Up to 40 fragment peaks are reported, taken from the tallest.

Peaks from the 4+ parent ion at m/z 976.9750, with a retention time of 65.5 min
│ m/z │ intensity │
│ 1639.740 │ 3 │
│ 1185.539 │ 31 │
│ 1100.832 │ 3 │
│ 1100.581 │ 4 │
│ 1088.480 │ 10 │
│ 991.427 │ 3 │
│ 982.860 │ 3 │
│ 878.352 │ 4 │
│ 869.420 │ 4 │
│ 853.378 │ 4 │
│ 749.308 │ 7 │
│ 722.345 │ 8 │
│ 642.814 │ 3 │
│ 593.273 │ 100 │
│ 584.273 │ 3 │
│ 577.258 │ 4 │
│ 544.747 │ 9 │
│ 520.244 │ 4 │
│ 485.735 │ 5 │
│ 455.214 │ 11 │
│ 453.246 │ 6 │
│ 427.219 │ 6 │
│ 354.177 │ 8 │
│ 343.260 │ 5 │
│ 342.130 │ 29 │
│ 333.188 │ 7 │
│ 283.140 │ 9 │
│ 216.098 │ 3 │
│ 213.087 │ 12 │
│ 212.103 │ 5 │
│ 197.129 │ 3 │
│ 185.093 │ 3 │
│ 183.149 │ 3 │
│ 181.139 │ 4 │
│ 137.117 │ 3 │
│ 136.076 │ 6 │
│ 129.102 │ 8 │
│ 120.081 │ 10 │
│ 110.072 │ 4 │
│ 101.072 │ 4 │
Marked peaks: y3 +ASR (333.188), y5 +ED (577.258), y7 +GD (749.308), y8 +E (878.352), y9 +L (991.427), y10 +P (1088.480), y10++ (544.747), y11 +P (1185.539), y11++ (593.273), y15 (1639.740), y4-NH3++ (216.098), y11-H2O++ (584.273), internal PD-CO (185.093), internal VP (197.129), internal PN (212.103), internal PD (213.087), internal PNA (283.140), internal PDE (342.130), internal PNAA (354.177), internal PNAAV (453.246), internal PDEI (455.214)
Candidate sequences:
- MIKLGLGIDEDEVAAEEPNAAVPDEIPPLEGDEDASR (prob. 60%)

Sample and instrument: Material from Homo sapiens was analysed. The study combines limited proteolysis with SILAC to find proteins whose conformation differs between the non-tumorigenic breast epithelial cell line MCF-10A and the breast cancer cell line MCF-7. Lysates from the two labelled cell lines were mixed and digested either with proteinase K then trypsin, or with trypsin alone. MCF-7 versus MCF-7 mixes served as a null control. Sample conditions: material: cell lysate; method: SILAC, Q Exactive; silac pair: MCF-10A vs MCF-7. Protein digestion was performed with trypsin. The method of fragmentation was HCD.